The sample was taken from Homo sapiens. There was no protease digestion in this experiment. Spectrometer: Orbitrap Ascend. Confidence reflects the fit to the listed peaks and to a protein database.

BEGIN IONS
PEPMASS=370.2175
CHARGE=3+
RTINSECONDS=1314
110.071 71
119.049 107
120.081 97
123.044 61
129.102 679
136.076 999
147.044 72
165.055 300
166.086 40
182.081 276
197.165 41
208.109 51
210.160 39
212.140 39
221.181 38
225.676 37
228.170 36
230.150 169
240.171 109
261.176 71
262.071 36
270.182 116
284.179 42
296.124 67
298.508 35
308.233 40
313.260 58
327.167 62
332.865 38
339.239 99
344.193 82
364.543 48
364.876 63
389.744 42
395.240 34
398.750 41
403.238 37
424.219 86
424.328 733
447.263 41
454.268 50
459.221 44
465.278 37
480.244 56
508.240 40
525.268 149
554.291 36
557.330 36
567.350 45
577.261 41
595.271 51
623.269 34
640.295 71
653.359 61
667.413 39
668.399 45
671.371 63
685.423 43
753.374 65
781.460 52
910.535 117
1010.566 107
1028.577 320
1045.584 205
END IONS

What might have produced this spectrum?
KKVLDTKNY (prob. 99%)

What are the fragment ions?
129.102: b2^2; 136.076: immonium Y; 182.081: y1; 212.140: internal-TK-18; 228.170: internal-KV; 230.150: internal-TK; 240.171: b2-17; 284.179: b5-17^2; 296.124: y2; 339.239: b3-17; 344.193: internal-TKN; 364.543: precursor-17^3; 364.876: precursor-17^3 iso1; 398.750: b7-17^2; 424.219: y3; 459.221: internal-DTKN; 508.240: y4-17; 525.268: y4; 567.350: b5-17; 623.269: y5-17; 640.295: y5; 667.413: b6-18; 668.399: b6-17; 685.423: b6; 753.374: y6; 910.535: b8-17

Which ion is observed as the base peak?
The peak at m/z 136.076 is immonium Y: the immonium ion of tyrosine.